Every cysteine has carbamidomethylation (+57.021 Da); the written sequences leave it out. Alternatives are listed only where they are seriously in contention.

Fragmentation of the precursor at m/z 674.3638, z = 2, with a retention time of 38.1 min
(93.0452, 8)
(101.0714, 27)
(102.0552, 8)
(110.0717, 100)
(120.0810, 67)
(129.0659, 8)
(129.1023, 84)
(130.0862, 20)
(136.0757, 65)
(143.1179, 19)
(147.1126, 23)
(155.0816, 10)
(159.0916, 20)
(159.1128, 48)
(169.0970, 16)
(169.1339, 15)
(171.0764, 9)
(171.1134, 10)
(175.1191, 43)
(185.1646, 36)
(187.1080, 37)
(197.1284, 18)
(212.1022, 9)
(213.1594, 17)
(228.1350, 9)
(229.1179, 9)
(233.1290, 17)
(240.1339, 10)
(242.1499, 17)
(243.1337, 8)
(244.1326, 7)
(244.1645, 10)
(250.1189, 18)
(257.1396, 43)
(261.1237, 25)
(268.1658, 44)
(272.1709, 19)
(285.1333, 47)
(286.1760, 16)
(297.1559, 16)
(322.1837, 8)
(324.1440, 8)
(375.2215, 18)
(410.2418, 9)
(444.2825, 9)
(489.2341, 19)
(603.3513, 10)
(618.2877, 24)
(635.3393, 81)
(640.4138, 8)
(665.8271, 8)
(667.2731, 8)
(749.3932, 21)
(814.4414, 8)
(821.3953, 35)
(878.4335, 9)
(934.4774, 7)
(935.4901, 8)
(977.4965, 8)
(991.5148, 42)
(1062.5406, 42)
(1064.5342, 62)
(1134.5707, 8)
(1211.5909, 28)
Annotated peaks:
y1 147.1126
y3 375.2215
y5 635.3393
y6 749.3932
y7 878.4335
y8 991.5148
b2 229.1179
y1-H2O 129.1023
y1-NH3 130.0862
y2-H2O 244.1326
imm(E) 102.0552
Shortlist:
1) DIKLENLM[+15.9949]LDK: 0.50
2) DLKLENLM[+15.9949]LDK: 0.50

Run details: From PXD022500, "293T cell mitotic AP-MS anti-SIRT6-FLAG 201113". The analysed material came from Homo sapiens. Conditions of this sample: strain: HEK293T; material: cells; treatment: paclitaxel (mitotic arrest); time: mitosis; medium: DMEM with 10% fetal bovine serum; extract: anti-FLAG immunoprecipitation, in-gel digest. Proteolysis was carried out with trypsin. Precursors were fragmented using HCD; instrument: Q Exactive HF.